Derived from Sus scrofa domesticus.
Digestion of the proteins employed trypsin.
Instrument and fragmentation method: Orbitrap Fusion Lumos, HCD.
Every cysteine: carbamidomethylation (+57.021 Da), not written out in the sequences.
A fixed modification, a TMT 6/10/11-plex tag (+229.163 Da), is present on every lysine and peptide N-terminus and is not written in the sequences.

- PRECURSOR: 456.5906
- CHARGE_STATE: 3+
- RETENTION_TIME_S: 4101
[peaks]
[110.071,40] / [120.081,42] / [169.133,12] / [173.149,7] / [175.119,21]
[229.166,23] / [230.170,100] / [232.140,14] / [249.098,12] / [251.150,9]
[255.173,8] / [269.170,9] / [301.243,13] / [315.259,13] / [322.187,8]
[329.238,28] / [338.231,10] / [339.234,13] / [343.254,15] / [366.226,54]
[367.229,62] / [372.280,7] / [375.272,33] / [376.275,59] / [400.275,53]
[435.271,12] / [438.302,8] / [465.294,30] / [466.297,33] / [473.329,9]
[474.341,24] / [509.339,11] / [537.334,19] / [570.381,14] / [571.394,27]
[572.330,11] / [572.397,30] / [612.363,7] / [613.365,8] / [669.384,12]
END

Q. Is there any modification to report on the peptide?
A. No.

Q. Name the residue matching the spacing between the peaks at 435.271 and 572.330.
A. A difference of 137.059 is observed; it matches histidine (H), residue mass 137.059.

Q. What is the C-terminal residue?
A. The residue is arginine (R).

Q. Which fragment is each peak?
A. 230.170 [cleaved tag]; 400.275 [b2+]; 120.081 [imm. F]; 110.071 [imm. H]; 329.238 [b1+]; 175.119 [y1+]; 537.334 [b3+]; 301.243 [a1+]; 435.271 [y3+]; 572.330 [y4+]; 509.339 [a3+]; 269.170 [b3++]; 322.187 [y2+]; 372.280 [a2+]

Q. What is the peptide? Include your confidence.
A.
1. VAHMQHLFR [0.99]

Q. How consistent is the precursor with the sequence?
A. Error +0.3 ppm vs. calculated m/z 456.5904.

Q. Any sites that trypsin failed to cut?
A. No, none.